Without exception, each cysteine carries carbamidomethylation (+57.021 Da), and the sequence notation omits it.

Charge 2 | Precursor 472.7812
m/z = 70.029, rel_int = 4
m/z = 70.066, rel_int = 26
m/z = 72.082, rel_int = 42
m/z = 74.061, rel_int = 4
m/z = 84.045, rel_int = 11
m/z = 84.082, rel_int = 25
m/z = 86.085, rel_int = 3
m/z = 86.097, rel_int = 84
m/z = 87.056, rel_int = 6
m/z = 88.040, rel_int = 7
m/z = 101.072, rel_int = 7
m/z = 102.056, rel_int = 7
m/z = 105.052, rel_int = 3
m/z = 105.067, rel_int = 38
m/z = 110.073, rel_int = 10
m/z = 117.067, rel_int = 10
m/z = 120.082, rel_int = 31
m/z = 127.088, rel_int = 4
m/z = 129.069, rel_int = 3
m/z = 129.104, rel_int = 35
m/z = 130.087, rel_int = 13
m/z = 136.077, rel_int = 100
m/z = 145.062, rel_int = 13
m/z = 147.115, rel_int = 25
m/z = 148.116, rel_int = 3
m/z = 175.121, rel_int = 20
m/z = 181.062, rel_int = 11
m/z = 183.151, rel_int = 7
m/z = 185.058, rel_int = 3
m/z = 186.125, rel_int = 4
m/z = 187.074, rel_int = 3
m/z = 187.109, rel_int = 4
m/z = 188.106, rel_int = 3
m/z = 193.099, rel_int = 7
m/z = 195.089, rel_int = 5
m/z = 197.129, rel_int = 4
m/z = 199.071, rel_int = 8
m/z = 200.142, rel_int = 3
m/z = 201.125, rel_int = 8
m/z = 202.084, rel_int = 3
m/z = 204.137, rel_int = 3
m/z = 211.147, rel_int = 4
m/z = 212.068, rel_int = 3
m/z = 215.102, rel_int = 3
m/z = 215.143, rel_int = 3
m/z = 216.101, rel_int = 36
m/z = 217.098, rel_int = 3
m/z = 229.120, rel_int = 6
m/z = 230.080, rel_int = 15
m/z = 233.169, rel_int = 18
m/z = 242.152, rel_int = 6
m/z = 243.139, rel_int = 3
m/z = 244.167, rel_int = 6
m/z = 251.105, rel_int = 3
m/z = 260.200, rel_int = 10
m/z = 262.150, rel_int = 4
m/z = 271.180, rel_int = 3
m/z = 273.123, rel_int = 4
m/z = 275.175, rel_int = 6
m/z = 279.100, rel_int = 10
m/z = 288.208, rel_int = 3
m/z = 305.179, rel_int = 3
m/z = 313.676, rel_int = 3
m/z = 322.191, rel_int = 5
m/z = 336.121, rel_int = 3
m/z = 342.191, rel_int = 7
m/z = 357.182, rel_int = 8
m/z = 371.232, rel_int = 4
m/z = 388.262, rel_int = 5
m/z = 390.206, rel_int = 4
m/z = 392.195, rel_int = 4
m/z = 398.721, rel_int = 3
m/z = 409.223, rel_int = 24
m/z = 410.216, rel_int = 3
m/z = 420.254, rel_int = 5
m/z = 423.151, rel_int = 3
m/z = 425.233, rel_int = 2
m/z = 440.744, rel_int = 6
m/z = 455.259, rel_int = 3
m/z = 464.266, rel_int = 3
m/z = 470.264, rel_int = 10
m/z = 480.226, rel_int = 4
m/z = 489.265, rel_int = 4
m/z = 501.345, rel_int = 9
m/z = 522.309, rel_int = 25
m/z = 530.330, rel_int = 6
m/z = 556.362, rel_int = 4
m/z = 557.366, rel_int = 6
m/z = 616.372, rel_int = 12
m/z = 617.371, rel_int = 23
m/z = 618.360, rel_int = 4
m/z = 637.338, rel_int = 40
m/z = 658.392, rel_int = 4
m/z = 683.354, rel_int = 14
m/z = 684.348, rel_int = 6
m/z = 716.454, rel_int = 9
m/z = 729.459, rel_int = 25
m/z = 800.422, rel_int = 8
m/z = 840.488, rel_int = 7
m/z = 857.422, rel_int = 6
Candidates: {"SQLDIQIK": "99%"}
Modified residues: none
Chemical formula: C41H73N11O14
Precursor mass error: +14.8 ppm
Matched intensity: 33%
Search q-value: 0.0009
Protein match: Early endosome antigen 1 (EEA1, Q15075)
Organism: Homo sapiens
Precursor neutral mass: 943.548 Da
Cleavage: one end was not made by the enzyme
Residues whose order the peaks leave open: S1-Q2
Fragment matches:
86.097  imm L/I
216.101  b2
129.104  y1-H2O
729.459  y6
84.082  imm K-NH3
147.115  y1
130.087  y1-NH3
616.372  y5
84.045  imm Q-NH3
260.200  y2
470.264  internal QLDI
501.345  y4
199.071  b2-NH3
357.182  internal QLD
101.072  imm Q
840.488  y7-NH3
88.040  imm D
420.254  y7-H2O 2+
388.262  y3
371.232  y3-NH3
464.266  prec-NH3 2+
188.106  a2
148.116  y1 isotope

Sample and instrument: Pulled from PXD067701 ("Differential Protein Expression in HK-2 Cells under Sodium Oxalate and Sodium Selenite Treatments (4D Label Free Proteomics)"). Derived from Homo sapiens. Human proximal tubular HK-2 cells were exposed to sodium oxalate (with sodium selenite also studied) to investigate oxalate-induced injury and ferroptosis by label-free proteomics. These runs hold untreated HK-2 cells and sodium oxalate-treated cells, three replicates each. Sample details: strain: HK-2; material: cells. Digest: trypsin. Peptides were fragmented with HCD and the spectra were recorded on Q Exactive.